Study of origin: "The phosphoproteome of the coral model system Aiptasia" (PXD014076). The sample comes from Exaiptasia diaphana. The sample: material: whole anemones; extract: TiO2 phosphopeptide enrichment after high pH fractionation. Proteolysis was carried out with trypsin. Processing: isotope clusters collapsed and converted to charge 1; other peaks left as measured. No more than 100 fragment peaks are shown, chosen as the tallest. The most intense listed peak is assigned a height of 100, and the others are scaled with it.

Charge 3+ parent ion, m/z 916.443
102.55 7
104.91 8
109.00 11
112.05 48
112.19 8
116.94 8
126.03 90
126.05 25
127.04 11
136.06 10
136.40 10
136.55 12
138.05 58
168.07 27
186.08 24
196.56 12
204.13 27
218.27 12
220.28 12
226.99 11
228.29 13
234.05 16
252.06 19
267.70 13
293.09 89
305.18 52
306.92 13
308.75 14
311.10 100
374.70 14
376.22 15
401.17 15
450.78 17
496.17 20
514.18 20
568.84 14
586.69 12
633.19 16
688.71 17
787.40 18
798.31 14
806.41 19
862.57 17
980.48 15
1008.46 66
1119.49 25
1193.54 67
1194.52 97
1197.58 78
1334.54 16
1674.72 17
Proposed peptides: {"TTVQTQQPQNALATAGQSN(deam)NNTTATGK at M+1": "moderate", "TTVQTQQPQNALATAGQSNN(deam)NTTATGK at M+1": "very low", "TTVQTQQPQNALATAGQSNNN(deam)TTATGK at M+1": "very low"}
Protein match: Uncharacterized protein (A0A913WT80)
Protein positions: 11-37
Measured neutral mass: 2746.307 Da (M+1 peak)
Annotation, taking the likeliest candidate:
- 204.13: y2
- 305.18: y3
- 376.22: y4
- 787.40: b7
- 980.48: y20++
- 1008.46: y10
- 1119.49: y11-NH3
- 1193.54: y12
- 1197.58: b11